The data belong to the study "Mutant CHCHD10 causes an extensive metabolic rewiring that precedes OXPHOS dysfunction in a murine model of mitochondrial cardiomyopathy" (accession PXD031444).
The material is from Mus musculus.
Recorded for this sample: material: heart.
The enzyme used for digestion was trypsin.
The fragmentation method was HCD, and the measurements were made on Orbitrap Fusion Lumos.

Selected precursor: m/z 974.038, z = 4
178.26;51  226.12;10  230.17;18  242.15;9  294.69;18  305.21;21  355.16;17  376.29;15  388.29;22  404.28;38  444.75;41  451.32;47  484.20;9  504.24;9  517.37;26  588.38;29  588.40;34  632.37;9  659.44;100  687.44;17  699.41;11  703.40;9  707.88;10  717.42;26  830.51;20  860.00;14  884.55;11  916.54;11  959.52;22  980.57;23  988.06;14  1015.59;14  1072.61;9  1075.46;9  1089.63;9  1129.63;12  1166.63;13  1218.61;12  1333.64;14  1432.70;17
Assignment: (tmtpro)-VLAAPQEESNAQK(tmtpro)IEDVYGLNGQIEHK(tmtpro)
Confidence in the match: 0.99
Modifications: a TMTpro tag on the N-terminus, a TMTpro tag on K13 and a TMTpro tag on K27 | Bonds covered: 13 of 26 | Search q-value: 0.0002 | Organism: Mus musculus | Measured neutral mass: 3892.123 Da | Order not shown by the fragments: P5-Q6, E7-K13, I14-D16, V17-L20, G22-Q23
What each peak is:
451.32: y1
588.38: y2
294.69: y2^2
717.42: y3
830.51: y4
1015.59: y6
1129.63: y7
404.28: b1
517.37: b2
588.40: b3
659.44: b4
884.55: b6
988.06: b13^2
1166.63: b16^2
699.41: y3-18
376.29: a1
226.12: internal PQ
242.15: internal QI
355.16: internal PQE
484.20: internal PQEE
305.21: tag ion